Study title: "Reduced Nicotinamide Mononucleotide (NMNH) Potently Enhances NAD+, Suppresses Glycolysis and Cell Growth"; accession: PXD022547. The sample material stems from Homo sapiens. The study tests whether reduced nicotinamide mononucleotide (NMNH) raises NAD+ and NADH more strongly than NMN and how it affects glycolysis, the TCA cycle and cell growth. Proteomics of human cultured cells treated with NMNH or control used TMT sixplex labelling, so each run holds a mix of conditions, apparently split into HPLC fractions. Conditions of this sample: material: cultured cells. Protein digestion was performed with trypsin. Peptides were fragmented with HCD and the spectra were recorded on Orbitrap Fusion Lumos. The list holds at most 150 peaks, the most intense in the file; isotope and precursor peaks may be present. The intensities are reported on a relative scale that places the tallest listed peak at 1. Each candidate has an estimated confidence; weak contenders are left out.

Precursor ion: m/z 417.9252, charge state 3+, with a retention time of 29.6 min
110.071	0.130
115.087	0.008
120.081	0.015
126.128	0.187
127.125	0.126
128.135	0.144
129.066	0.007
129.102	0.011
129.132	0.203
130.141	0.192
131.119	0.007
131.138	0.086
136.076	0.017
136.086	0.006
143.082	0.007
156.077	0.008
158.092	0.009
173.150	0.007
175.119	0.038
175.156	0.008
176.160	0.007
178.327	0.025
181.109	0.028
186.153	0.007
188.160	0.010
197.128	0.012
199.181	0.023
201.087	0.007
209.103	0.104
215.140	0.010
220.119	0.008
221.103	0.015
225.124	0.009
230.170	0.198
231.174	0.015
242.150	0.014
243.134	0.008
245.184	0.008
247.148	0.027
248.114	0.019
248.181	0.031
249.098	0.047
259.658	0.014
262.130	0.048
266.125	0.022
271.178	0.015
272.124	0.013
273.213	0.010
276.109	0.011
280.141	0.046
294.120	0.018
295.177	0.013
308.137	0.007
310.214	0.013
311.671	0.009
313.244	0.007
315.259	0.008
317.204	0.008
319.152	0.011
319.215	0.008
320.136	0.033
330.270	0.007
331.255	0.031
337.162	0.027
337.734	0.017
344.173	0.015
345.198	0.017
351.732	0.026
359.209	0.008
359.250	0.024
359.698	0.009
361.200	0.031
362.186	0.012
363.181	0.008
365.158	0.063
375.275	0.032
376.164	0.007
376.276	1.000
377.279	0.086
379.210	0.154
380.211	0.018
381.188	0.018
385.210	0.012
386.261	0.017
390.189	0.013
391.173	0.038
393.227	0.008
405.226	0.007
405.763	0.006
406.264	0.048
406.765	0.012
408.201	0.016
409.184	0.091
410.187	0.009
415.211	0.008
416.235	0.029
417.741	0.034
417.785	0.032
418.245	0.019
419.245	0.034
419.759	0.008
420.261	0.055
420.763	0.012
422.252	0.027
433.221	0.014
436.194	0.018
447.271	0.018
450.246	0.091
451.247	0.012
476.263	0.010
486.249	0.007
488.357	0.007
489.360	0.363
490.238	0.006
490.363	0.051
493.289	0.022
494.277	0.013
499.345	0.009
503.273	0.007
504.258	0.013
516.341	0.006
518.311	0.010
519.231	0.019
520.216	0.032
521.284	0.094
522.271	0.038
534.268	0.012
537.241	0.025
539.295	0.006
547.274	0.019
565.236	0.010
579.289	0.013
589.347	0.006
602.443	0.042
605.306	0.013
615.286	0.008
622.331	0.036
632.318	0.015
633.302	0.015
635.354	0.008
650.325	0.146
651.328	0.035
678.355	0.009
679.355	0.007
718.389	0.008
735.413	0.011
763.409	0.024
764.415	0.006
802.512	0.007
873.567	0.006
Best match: LQHAAELIK(tmt) (0.99)
Formula: C54[13C]4H99N14[15N]O15 | Monoisotopic mass: 1250.7550 Da | Intensity explained: 72% | Bond coverage: 7 of 8 | Protein: Programmed cell death 6-interacting protein (PDCD6IP, Q8WUM4) | Protein positions: 277-285
Matched peaks: 376.276 [y1]; 489.360 [y2]; 129.132 [reporter]; 230.170 [whole tag]; 130.141 [reporter]; 126.128 [reporter]; 379.210 [b3]; 650.325 [b6]; 128.135 [reporter]; 110.071 [Imm-H]; 127.125 [reporter]; 209.103 [int HA]; 521.284 [b5]; 409.184 [int HAAE]; 450.246 [b4]; 377.279 [y1 M+1]; 131.138 [reporter]; 490.363 [y2 M+1]; 280.141 [int HAA]; 602.443 [y3]; 622.331 [a6]; 651.328 [b6 M+1]; 361.200 [b3-H2O]; 181.109 [int HA-CO]; 337.162 [int QHA]; 422.252 [a4]; 763.409 [b7]; 359.250 [y1-NH3]; 266.125 [int QH]; 493.289 [a5]; 380.211 [b3 M+1]; 408.201 [int QHAA]; 231.174 [whole tag M+1]; 632.318 [b6-H2O]; 633.302 [b6-NH3]; 242.150 [b2]; 433.221 [b4-NH3]; 272.124 [int AAE]; 504.258 [b5-NH3]; 362.186 [b3-NH3]; 451.247 [b4 M+1]; 385.210 [int AAEL]; 735.413 [a7]; 215.140 [int EL-CO]; 225.124 [b2-NH3]; 410.187 [int HAAE M+1]; 243.134 [int EL]; 245.184 [y2(2+)]; 115.087 [int AA-CO]; 503.273 [b5-H2O]; 201.087 [int AE]; 143.082 [int AA]; 764.415 [b7 M+1]; 873.567 [y6]